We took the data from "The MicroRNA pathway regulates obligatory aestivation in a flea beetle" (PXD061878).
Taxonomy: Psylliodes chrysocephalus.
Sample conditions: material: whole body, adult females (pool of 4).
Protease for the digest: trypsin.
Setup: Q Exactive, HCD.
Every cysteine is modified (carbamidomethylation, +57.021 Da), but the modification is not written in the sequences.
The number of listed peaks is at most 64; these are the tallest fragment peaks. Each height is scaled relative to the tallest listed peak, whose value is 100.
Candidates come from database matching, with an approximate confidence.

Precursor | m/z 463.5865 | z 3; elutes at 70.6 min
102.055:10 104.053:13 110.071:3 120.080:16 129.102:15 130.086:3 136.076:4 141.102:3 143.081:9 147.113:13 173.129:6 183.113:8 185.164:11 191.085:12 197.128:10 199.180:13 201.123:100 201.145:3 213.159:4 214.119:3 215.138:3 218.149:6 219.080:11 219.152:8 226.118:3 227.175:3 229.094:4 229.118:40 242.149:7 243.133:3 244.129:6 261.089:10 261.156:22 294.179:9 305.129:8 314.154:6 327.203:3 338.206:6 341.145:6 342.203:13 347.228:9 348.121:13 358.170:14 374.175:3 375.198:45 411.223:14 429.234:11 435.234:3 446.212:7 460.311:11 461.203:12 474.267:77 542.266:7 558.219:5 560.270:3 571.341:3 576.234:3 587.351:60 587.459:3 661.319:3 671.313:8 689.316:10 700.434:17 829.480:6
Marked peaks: 147.113 y1 +K, 261.156 y2 +N, 375.198 y3 +N, 474.267 y4 +V, 587.351 y5 +I, 294.179 y5(2+), 700.434 y6 +I, 829.480 y7 +E, 229.118 b2 +DL, 342.203 b3 +L, 429.234 b4 +S, 560.270 b5 +M, 689.316 b6 +E, 129.102 y1-18, 130.086 y1-17, 244.129 y2-17, 358.170 y3-17, 411.223 b4-18, 542.266 b5-18, 671.313 b6-18, 201.123 a2, 661.319 a6, 185.164 int IV-28, 191.085 int SM-28, 199.180 int LL-28, 213.159 int IV, 214.119 int VN, 215.138 int EI-28, 219.080 int SM, 227.175 int LL, 229.094 int NN, 243.133 int EI, 261.089 int ME, 327.203 int IVN, 348.121 int SME, 374.175 int MEI, 461.203 int LSME, 102.055 E immonium, 104.053 M immonium
Peptide candidates:
- DLLSMEIIVNNK - 0.99
PTMs: none; Chemical formula: C60H105N15O20S; Calculated monoisotopic mass: 1387.7381 Da; Matched intensity: 80%; Cleavages seen: 10 of 11; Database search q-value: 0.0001; Species: Psylliodes chrysocephalus; Precursor neutral mass: 1387.738 Da; Order taken from the database: D1-L2